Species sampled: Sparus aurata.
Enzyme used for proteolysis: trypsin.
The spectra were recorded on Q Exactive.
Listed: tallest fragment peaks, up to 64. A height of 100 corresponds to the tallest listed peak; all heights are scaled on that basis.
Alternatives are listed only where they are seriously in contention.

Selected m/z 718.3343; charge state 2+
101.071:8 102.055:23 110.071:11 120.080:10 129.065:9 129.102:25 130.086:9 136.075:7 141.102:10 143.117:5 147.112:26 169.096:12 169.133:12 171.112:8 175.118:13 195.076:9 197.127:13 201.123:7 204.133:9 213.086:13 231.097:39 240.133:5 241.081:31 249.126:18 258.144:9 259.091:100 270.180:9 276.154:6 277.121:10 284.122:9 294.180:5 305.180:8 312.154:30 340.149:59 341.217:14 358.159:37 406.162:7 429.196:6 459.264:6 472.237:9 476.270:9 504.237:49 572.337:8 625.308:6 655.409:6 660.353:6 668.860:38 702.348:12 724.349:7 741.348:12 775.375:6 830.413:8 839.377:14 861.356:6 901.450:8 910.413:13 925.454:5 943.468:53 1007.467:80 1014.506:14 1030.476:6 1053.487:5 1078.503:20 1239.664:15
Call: EEVAPADM(+15.99)TSLEK, probability 0.99
Mass error: -0.5 ppm
Cleavages seen: 9 of 12
Protein: Periplakin (PPL, A0A671V0I1)
Organism: Sparus aurata
Peaks accounted for: 102.055 = a1, 129.102 = y1-18, 130.086 = y1-17, 141.102 = internal AP-28, 143.117 = internal VA-28, 147.112 = y1, 169.096 = internal AP, 171.112 = internal VA, 201.123 = internal SL, 231.097 = a2, 240.133 = internal APA, 241.081 = b2-18, 258.144 = y2-18, 259.091 = b2, 276.154 = y2, 284.122 = internal PAD, 340.149 = b3-18, 358.159 = b3, 429.196 = b4, 472.237 = y9-64^2, 476.270 = y4, 504.237 = y9^2, 660.353 = y6-64, 724.349 = y6, 775.375 = y7-64, 839.377 = y7, 910.413 = y8, 943.468 = y9-64, 1007.467 = y9, 1014.506 = y10-64, 1078.503 = y10